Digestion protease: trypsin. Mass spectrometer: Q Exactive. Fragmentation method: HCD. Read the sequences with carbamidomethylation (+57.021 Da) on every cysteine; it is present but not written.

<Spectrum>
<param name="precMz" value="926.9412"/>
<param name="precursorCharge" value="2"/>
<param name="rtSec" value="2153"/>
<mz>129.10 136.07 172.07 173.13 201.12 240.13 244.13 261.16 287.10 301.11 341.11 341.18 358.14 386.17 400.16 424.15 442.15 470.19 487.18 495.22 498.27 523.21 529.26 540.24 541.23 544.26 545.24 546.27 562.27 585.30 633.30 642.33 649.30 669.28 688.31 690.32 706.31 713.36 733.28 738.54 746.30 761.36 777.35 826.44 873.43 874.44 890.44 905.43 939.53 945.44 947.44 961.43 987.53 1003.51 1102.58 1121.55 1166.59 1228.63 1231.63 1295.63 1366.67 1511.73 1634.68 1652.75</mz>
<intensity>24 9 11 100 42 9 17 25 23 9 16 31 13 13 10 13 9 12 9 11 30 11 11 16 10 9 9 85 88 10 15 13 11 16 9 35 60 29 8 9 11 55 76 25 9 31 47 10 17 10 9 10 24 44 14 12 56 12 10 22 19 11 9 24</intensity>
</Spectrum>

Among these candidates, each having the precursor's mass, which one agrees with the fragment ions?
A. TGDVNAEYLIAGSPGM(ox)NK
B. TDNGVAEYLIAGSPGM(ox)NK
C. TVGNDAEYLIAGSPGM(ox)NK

Pick C, TVGNDAEYLIAGSPGM(ox)NK. b and y ions that find a matching peak: 10 for A, 10 for B and 12 for C.

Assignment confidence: 0.98
Fragment ions: y1-H2O = 129.10 | imm. Y = 136.07 | GN internal = 172.07 | a2 = 173.13 | b2 = 201.12 | b3-H2O = 240.13 | y2-NH3 = 244.13 | y2 = 261.16 | GND internal = 287.10 | NDA internal = 301.11 | GNDA internal = 358.14 | VGND internal = 386.17 | b5-NH3 = 470.19 | y5-CH4SO = 498.27 | b6-H2O = 540.24 | b6-NH3 = 541.23 | y5-NH3 = 545.24 | y5 = 562.27 | y6-CH4SO = 585.30 | y6 = 649.30 | b7-H2O = 669.28 | y7-H2O = 688.31 | y7 = 706.31 | y8 = 777.35 | y9-CH4SO = 826.44 | y9-NH3 = 873.43 | y9 = 890.44 | y10-CH4SO = 939.53 | b9-H2O = 945.44 | y10 = 1003.51 | y11-CH4SO = 1102.58 | y11 = 1166.59 | y12-CH4SO = 1231.63 | y12 = 1295.63 | y13 = 1366.67 | y16 = 1652.75